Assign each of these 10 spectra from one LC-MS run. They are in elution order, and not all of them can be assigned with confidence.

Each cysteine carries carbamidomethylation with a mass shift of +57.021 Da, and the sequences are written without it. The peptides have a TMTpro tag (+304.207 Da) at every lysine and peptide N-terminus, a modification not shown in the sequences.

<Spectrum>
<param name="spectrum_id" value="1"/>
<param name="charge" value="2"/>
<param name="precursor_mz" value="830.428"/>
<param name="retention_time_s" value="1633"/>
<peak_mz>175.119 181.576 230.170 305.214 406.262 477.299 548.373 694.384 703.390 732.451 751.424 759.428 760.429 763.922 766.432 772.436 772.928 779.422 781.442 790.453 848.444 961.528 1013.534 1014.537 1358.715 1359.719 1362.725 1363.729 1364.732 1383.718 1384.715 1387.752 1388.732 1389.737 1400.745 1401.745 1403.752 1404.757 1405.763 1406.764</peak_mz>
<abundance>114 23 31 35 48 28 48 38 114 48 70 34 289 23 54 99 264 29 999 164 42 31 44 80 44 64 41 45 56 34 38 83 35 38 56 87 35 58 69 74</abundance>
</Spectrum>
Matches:
  TASTNS(+79.97)IAQARR (confidence 95%)
Bonds covered: 4 of 11
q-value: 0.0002
Order not fixed by the main ion series: S3-N5, S6-R11
Fragment assignments: 175.119: y1, 406.262: b1, 477.299: b2, 779.422: b5, 848.444: b6-H3PO4, 961.528: b7-H3PO4, 1387.752: b11-H3PO4, 694.384: b11-H3PO4²⁺, 751.424: a5, 781.442: parent-H3PO4²⁺, 305.214: cleaved tag

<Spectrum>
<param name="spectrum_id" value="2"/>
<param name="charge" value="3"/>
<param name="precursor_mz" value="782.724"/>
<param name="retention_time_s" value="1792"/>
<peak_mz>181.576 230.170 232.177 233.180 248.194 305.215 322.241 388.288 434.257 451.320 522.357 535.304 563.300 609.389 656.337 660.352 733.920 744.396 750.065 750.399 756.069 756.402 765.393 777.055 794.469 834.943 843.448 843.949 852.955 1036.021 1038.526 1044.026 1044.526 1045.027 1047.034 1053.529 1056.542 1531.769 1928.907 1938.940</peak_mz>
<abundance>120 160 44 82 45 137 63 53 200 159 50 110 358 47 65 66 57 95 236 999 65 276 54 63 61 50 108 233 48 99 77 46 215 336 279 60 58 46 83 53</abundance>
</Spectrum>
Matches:
  EEPPPSRSGSGS(+79.97)GGASAK (confidence 25%)
  EEPPPSRSGS(+79.97)GSGGASAK (confidence 25%)
  EEPPPS(+79.97)RSGSGSGGASAK (confidence 20%)
  EEPPPSRS(+79.97)GSGSGGASAK (confidence 20%)
The fragments leave the site open.
Fragment assignments (top candidate): 451.320: y1, 522.357: y2, 609.389: y3, 794.469: y6, 434.257: b1, 563.300: b2, 660.352: b3, 843.448: y16-H3PO4²⁺, 535.304: a2, 750.065: parent-H3PO4³⁺, 777.055: parent-NH3³⁺, 305.215: cleaved tag

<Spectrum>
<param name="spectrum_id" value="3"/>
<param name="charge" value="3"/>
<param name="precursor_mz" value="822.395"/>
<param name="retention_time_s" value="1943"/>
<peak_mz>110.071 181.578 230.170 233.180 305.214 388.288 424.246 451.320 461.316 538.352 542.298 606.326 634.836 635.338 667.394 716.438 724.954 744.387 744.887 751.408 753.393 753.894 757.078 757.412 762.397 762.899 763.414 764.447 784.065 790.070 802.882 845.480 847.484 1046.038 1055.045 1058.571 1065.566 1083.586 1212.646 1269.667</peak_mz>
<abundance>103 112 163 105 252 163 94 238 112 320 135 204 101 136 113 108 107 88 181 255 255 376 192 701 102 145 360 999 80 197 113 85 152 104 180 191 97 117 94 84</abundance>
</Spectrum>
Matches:
  RVSS(+79.97)ETHQGPGT(+79.97)PESK (confidence 45%)
  RVS(+79.97)SETHQGPGT(+79.97)PESK (confidence 35%)
  RVSSET(+79.97)HQGPGT(+79.97)PESK (confidence 15%)
The fragments leave the site open.
Fragment assignments (top candidate): 451.320: y1, 538.352: y2, 667.394: y3, 764.447: y4, 461.316: b1, 847.484: y5-H3PO4, 424.246: y5-H3PO4²⁺, 1058.571: y8-H3PO4, 716.438: b4-H3PO4, 845.480: b5-H3PO4, 1083.586: b7-H3PO4, 542.298: b7-H3PO4²⁺, 606.326: b8-H3PO4²⁺, 634.836: b9-H3PO4²⁺, 110.071: imm. H, 305.214: cleaved tag, 635.338: b9-H3PO4²⁺ M+1

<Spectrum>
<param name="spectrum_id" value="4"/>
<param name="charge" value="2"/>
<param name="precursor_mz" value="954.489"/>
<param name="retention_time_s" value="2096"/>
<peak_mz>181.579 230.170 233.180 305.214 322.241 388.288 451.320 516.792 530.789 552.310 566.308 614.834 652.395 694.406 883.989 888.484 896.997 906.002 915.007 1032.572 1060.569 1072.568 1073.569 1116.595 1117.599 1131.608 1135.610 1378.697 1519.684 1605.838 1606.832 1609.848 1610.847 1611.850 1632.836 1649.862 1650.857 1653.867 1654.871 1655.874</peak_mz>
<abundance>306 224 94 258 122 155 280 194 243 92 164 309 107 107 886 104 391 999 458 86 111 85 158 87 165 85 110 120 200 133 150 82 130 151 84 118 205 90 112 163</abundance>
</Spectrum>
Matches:
  ERQTS(+79.97)LDNEK (confidence 65%)
  ERQT(+79.97)SLDNEK (confidence 25%)
The fragments leave the site open.
Fragment assignments (top candidate): 451.320: y1, 694.406: y3, 888.484: b5-H3PO4, 1116.595: b7-H3PO4, 305.214: cleaved tag

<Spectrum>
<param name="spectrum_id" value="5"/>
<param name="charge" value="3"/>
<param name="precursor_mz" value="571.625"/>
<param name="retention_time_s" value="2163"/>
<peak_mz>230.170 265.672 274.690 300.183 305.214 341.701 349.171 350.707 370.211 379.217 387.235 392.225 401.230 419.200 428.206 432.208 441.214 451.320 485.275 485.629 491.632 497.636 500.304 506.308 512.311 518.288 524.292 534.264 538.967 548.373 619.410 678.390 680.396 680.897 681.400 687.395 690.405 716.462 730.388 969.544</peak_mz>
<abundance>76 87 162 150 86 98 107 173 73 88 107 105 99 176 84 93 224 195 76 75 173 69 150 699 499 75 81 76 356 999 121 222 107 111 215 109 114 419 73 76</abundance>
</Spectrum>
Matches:
  S(+79.97)RS(+79.97)TTPAPK (confidence 60%)
  S(+79.97)RSTT(+79.97)PAPK (confidence 30%)
  S(+79.97)RST(+79.97)TPAPK (confidence 5%)
The fragments leave the site open.
Fragment assignments (top candidate): 451.320: y1, 548.373: y2, 274.690: y2²⁺, 619.410: y3, 716.462: y4, 265.672: b2-H3PO4²⁺, 349.171: b3-H3PO4²⁺, 534.264: b7-H3PO4²⁺, 538.967: parent-H3PO4³⁺, 305.214: cleaved tag

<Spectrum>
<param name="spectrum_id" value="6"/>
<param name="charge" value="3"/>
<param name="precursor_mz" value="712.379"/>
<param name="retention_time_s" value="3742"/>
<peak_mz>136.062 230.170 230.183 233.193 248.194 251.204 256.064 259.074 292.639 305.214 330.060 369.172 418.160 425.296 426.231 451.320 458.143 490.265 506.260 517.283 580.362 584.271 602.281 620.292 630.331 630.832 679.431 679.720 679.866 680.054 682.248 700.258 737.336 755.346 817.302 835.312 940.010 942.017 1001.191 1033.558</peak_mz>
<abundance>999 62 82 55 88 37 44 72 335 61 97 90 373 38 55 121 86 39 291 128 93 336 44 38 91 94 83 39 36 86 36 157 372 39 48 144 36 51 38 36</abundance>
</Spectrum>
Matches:
  RSSSELS(+79.97)PEVVEK (confidence 90%)
Bonds covered: 4 of 12
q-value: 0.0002
Order not fixed by the main ion series: R1-E5, L6-V10
Fragment assignments: 451.320: y1, 580.362: y2, 679.431: y3, 426.231: b5²⁺, 1033.558: b7-H3PO4, 517.283: b7-H3PO4²⁺, 630.331: b9-H3PO4²⁺, 679.866: b10-H3PO4²⁺, 679.720: parent-H3PO4³⁺, 305.214: cleaved tag, 630.832: b9-H3PO4²⁺ M+1, 680.054: parent-H3PO4³⁺ M+1

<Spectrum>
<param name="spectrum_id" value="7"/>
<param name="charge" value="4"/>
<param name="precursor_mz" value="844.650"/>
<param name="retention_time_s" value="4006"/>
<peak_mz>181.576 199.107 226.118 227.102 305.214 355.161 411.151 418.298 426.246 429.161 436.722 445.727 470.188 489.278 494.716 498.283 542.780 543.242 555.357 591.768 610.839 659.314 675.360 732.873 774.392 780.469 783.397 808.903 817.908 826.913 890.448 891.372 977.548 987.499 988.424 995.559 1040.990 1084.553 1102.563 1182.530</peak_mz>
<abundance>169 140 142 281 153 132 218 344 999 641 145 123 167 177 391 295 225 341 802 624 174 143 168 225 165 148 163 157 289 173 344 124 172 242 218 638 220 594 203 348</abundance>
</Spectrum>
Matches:
  IHPQSQPQEDTSPESDIPPPPNSS(+79.97)PPGR (confidence 85%)
  IHPQSQPQEDTSPESDIPPPPNS(+79.97)SPPGR (confidence 15%)
The fragments leave the site open.
Bonds covered: 15 of 27
Order not fixed by the main ion series: P3-Q4, S5-Q6, P7-Q8, P13-D16, P21-S24, P25-R28
Fragment assignments (top candidate): 426.246: y4, 891.372: y8, 988.424: y9, 494.716: y9²⁺, 543.242: y10²⁺, 1182.530: y11, 591.768: y11²⁺, 418.298: b1, 555.357: b2, 780.469: b4, 995.559: b6, 498.283: b6²⁺, 610.839: b8²⁺, 675.360: b9²⁺, 732.873: b10²⁺, 783.397: b11²⁺, 826.913: b12²⁺, 1040.990: b16²⁺, 890.448: y9-H3PO4, 445.727: y9-H3PO4²⁺, 987.499: y10-H3PO4, 1084.553: y11-H3PO4, 542.780: y11-H3PO4²⁺, 977.548: b6-H2O, 489.278: b6-H2O²⁺, 774.392: b11-H2O²⁺, 817.908: b12-H2O²⁺, 199.107: int(PE-CO), 226.118: int(PQ), 227.102: int(PE), 355.161: int(PQE), 429.161: int(PESD), 470.188: int(PQED), 305.214: cleaved tag

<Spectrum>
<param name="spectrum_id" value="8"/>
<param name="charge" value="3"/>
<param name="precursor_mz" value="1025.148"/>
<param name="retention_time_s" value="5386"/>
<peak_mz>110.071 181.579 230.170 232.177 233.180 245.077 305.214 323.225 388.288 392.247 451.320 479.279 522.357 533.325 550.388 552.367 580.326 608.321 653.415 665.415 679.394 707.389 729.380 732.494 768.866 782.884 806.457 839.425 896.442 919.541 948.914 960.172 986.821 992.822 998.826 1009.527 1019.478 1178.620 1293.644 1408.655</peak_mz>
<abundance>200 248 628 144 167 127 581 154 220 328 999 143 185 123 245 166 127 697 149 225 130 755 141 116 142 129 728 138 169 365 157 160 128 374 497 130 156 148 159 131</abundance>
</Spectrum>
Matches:
  SSEVVLSGDDEDY(+79.97)QRIY(+79.97)TTK (confidence 98%)
Bonds covered: 14 of 19
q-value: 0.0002
Order not fixed by the main ion series: S7-D9, E11-D12, Y13-R15
Fragment assignments: 451.320: y1, 552.367: y2, 653.415: y3, 896.442: y4, 1009.527: y5, 768.866: y8²⁺, 392.247: b1, 479.279: b2, 608.321: b3, 707.389: b4, 806.457: b5, 919.541: b6, 1178.620: b9, 1293.644: b10, 580.326: a3, 679.394: a4, 1019.478: parent-NH3³⁺, 245.077: int(DE), 305.214: cleaved tag

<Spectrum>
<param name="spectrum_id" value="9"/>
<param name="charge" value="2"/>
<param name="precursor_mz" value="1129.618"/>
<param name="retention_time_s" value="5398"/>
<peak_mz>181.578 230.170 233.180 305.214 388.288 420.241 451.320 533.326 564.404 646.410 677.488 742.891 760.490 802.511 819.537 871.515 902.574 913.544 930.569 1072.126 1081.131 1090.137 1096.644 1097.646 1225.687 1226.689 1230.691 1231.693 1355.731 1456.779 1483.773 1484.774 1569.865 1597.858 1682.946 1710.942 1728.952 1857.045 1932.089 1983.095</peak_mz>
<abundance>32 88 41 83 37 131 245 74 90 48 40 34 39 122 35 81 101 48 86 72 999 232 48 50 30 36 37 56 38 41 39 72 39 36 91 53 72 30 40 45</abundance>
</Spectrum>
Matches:
  DIIRQPS(+79.97)EEEIIK (confidence 99%)
Bonds covered: 8 of 12
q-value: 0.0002
Order not fixed by the main ion series: P6-E10
Fragment assignments: 451.320: y1, 564.404: y2, 677.488: y3, 420.241: b1, 533.326: b2, 646.410: b3, 802.511: b4, 930.569: b5, 1230.691: y8-H3PO4, 913.544: b5-NH3, 1096.644: b7-H3PO4, 1225.687: b8-H3PO4, 1483.773: b10-H3PO4, 902.574: a5, 305.214: cleaved tag, 1097.646: b7-H3PO4 M+1, 1226.689: b8-H3PO4 M+1

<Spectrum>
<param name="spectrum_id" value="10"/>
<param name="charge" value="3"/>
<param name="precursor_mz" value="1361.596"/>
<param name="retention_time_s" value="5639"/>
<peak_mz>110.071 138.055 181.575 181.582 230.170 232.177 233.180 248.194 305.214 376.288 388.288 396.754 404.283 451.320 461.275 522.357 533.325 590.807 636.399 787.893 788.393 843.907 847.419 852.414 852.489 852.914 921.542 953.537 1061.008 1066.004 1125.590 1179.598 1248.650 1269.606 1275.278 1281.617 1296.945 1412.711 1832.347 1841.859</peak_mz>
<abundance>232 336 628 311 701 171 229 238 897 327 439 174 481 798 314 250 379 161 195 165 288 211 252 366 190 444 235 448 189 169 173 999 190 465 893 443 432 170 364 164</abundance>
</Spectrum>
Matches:
  VEYREM(+15.99)DES(+79.97)LANLSEDEYYS(+79.97)EEERNAK (confidence 50%)
  VEYREM(+15.99)DESLANLS(+79.97)EDEYYS(+79.97)EEERNAK (confidence 35%)
The fragments leave the site open.
Fragment assignments (top candidate): 451.320: y1, 522.357: y2, 636.399: y3, 396.754: y4²⁺, 921.542: y5, 461.275: y5²⁺, 404.283: b1, 533.325: b2, 852.489: b4, 1248.650: y8-H3PO4, 787.893: y10-H3PO4²⁺, 852.414: y11-H3PO4²⁺, 1179.598: b7-CH4SO, 376.288: a1, 305.214: cleaved tag, 788.393: y10-H3PO4²⁺ M+1, 852.914: y11-H3PO4²⁺ M+1

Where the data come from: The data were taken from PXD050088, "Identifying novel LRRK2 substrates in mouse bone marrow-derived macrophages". The sample comes from Mus musculus. Sample details: material: bone marrow-derived macrophages. Digestion was done with trypsin. For these measurements the instrument was Orbitrap Eclipse and fragmentation was done by HCD.